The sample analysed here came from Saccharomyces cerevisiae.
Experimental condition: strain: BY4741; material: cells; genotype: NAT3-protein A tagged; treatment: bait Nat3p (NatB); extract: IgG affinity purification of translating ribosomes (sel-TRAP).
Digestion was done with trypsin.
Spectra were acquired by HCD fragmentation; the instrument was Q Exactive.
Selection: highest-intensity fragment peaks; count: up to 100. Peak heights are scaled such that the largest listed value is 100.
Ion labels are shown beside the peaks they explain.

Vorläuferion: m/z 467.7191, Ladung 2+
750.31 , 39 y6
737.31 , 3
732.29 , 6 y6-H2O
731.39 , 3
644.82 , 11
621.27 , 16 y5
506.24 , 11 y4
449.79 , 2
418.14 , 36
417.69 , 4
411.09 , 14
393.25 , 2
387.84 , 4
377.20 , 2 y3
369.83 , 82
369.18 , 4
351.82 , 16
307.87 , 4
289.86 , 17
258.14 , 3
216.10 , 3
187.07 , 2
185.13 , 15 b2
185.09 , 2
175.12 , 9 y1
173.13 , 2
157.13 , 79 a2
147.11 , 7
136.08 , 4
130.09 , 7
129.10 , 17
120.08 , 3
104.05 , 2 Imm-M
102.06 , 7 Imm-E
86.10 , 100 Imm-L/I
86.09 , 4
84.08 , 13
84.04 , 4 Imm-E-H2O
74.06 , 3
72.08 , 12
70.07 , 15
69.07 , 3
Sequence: AIEDEMAR [99%]
Modified residues: none; Chemical formula: C37H63N11O15S; Backbone bonds with an ion: 5 of 7; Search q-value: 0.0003; Taxon: Saccharomyces cerevisiae; Observed mass: 933.424 Da; Order not fixed by the main ion series: A1-I2, M6-A7